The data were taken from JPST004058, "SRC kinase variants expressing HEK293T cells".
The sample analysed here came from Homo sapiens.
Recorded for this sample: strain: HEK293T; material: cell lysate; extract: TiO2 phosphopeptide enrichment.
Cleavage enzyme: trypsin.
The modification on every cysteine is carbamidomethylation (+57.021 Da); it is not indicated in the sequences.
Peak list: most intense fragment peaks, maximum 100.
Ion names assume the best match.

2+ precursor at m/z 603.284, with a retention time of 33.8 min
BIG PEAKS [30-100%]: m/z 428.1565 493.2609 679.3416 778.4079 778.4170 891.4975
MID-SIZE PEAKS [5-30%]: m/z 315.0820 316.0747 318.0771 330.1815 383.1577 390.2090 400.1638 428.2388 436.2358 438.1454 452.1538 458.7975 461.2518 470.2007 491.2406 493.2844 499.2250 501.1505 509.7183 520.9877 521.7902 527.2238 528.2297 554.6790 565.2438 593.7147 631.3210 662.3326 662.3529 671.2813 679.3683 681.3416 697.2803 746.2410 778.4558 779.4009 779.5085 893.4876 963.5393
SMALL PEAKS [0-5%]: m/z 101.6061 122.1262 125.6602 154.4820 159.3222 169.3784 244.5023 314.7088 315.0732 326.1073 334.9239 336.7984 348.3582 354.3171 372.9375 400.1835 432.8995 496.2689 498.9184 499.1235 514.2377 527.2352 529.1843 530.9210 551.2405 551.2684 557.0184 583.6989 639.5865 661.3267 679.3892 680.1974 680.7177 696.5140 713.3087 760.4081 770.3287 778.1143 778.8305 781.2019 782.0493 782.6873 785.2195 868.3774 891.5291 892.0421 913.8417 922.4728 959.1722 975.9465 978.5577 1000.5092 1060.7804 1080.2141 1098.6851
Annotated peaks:
- b2+, 315.0732
- a3+, 400.1638
- b3+, 428.1565
- y4+, 436.2358
- y5+, 493.2609
- b4+, 527.2238
- y6-H2O+, 661.3267
- y6+, 679.3416
- b5+, 713.3087
- y7-H2O+, 760.4081
- b6+, 770.3287
- y7+, 778.4079
- y8+, 891.4975
Leading candidate: Y[Phospho]ALVWGTSTK
Assignment confidence: almost certain
Competing matches: none
Mods: phosphorylation on Y1
Molecular formula: C53H81N12O18P
Theoretical neutral mass: 1204.5529 Da
Matched intensity: 43%
Bond coverage: 5 of 9
Taxon: Homo sapiens